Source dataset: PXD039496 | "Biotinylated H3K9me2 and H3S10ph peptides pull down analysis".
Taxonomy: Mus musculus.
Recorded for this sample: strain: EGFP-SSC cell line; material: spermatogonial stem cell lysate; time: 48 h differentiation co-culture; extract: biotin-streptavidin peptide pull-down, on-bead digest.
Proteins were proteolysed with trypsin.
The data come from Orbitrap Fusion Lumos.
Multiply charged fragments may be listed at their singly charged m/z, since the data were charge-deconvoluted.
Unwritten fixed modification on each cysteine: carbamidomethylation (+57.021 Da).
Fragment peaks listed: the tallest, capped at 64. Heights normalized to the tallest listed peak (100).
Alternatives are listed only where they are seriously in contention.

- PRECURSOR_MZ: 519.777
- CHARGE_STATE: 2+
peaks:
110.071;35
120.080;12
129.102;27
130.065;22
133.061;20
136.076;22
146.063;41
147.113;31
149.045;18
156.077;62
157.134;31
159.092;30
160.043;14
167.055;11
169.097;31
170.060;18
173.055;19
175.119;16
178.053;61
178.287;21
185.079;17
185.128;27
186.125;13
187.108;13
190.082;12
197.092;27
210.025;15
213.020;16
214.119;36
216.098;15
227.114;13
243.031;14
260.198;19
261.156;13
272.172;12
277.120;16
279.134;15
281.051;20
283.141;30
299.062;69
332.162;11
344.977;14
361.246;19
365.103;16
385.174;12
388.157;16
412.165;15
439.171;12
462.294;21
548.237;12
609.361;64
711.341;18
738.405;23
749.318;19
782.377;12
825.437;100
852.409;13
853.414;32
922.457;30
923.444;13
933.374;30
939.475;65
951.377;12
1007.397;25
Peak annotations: 120.080 [immonium F], 129.102 [y1-H2O], 147.113 [y1], 186.125 [a2], 197.092 [b2-NH3], 214.119 [b2], 260.198 [y2], 283.141 [b3-H2O], 361.246 [y3], 462.294 [y4], 609.361 [y5], 738.405 [y6], 825.437 [y7], 922.457 [y8-NH3], 939.475 [y8]
Call: VNSEFTTLK
Estimated confidence: confident, 99%
Alternative assignments: nothing close
PTMs: none
Matched intensity: 33%
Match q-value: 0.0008
Protein match: Polynucleotide 5'-hydroxyl-kinase NOL9 (Nol9, Q3TZX8)
Measured neutral mass: 1037.539 Da
Order taken from the database: none